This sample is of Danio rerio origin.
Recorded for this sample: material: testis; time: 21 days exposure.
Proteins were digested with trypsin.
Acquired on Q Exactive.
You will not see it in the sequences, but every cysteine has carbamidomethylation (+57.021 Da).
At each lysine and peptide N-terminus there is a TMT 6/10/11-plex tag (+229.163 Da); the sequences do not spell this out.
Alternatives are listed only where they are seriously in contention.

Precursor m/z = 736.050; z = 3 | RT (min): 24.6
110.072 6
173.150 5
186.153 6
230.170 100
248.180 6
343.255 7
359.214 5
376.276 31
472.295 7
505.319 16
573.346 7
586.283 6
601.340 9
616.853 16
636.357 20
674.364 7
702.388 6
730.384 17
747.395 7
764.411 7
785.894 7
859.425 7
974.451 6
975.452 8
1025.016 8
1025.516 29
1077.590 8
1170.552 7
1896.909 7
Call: LEEEEDRGAALQMEK
Match confidence: 99%
Modifications: only the fixed ones; Molecular formula: C87[13C]8H158N22[15N]2O33S; Monoisotopic mass: 2205.1353 Da; Intensity explained: 77%; Cleavages seen: 10 of 14; Neutral mass: 2205.128 Da
Identified fragments:
- y1, 376.276
- y2, 505.319
- y3, 636.357
- y4, 764.411
- y9^2, 616.853
- y10^2, 674.364
- b1, 343.255
- b2, 472.295
- b3, 601.340
- b4, 730.384
- b5, 859.425
- b6, 974.451
- b12^2, 785.894
- y4-NH3, 747.395
- b8-NH3, 1170.552
- a3, 573.346
- a4, 702.388
- whole tag, 230.170
- b6 iso1, 975.452